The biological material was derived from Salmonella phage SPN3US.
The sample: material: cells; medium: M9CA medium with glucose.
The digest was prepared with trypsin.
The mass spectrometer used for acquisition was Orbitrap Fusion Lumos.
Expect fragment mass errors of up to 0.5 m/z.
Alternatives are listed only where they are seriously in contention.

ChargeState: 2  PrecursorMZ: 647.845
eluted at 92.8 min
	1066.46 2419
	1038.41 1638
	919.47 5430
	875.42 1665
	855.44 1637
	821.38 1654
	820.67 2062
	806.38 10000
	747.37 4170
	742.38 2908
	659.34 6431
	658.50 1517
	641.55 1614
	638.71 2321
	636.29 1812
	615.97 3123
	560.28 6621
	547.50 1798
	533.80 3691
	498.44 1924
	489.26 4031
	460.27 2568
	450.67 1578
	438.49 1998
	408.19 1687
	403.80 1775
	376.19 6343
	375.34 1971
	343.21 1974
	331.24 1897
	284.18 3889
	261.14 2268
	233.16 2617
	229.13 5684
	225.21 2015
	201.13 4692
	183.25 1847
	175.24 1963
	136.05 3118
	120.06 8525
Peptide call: DLFLM[+15.9949]VANSLR
Confidence: firm
PTMs: oxidation on M5
Matched intensity: 60%
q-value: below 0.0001
Protein: Uncharacterized protein (SPN3US_0078, G5DEH1)
Stretches of unproven order: D1-L2, A7-N8, S9-L10
Peak identities: y7 806.38, Imm-F 120.06, y5 560.28, y6 659.34, b3 376.19, b2 229.13, y8 919.47, a2 201.13, y4 or b4 489.26, y9²⁺ 533.80, y8²⁺ 460.27, y9 1066.46, prec-H2O²⁺ 638.71, y3 375.34, y1 175.24, b5 636.29, y7²⁺ 403.80